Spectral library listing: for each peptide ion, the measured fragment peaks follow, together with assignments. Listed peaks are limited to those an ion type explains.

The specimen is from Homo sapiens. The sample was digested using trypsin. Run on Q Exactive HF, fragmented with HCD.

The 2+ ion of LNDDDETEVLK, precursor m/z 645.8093
129.102	100	y1-H2O
130.086	16	y1-NH3
147.113	31	y1
200.140	13	a2
211.108	12	b2-NH3
228.134	20	b2
359.263	10	y3
589.352	13	y5
718.396	12	y6
833.423	12	y7
948.454	12	y8
1063.476	23	y9
1177.525	14	y10
Estimated probability: 99%

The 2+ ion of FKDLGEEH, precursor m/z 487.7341
120.081	56	Imm-F
156.077	100	y1
159.077	2	internal GE-CO
187.071	7	internal GE
201.124	7	internal DL-CO
229.118	6	internal DL
244.130	4	b4-NH3 2+
259.144	5	b2-NH3
267.109	26	y2-H2O
276.171	11	b2
285.119	21	y2
286.140	5	internal DLG
300.155	2	internal LGE
316.114	5	internal GEE
391.197	10	b3
396.152	3	y3-H2O
414.162	4	y3
415.183	5	internal DLGE
453.173	2	y4-H2O
471.184	25	y4
566.255	3	y5-H2O
584.267	18	y5
681.282	6	y6-H2O
699.294	46	y6
827.389	5	y7
Estimated probability: 99%

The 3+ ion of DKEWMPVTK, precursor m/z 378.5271
129.102	100	y1-H2O
130.087	18	y1-NH3
147.113	22	y1
159.092	9	Imm-W
222.645	7	y4 2+
226.118	11	b2-H2O
230.150	12	y2-H2O
244.129	10	b2
248.161	52	y2
347.228	10	y3
355.160	6	b3-H2O
373.171	9	b3
444.281	39	y4
559.246	4	b4
Estimated probability: 99%

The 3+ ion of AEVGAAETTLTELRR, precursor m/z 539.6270
129.066	7	internal GA
129.102	45	internal VG-CO
143.082	5	internal AA
157.097	17	internal VG
173.092	96	a2
175.119	48	y1
187.144	5	internal TL-CO
197.128	6	internal TL-H2O
200.103	12	internal GAA
201.087	100	b2
213.087	4	internal ET-H2O
215.139	4	internal TL
228.134	11	internal VGA
231.098	5	internal ET
299.171	3	internal VGAA
300.156	4	b3
329.146	5	internal GAAE
339.167	3	b4-H2O
427.277	4	y3-NH3
444.304	7	y3
444.767	3	y7 2+
495.292	4	y8 2+
556.320	3	y4-NH3
595.331	12	y10 2+
630.849	6	y11 2+
657.367	12	y5-NH3
659.360	30	y12 2+
674.393	6	y5
708.893	21	y13 2+
770.452	6	y6-NH3
871.503	6	y7-NH3
888.522	4	y7
972.547	8	y8-NH3
989.569	3	y8
1101.592	4	y9-NH3
1300.677	3	y12-NH3
Estimated probability: 99%

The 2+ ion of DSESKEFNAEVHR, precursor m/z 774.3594
175.071	9	a2
175.119	28	y1
185.056	14	b2-H2O
198.123	8	internal SK-H2O
199.070	6	internal SE-H2O
203.066	15	b2
216.134	43	internal SK
217.082	11	internal SE
312.178	19	y2
314.098	18	b3-H2O
332.109	11	b3
411.246	13	y3
540.289	14	y4
608.804	11	y10 2+
611.327	10	y5
676.279	14	b6
725.371	30	y6
855.417	6	y7-NH3
872.436	55	y7
983.467	11	y8-H2O
984.464	11	y8-H2O 13C
1001.479	100	y8
1129.573	20	y9
1216.611	13	y10
Estimated probability: 99%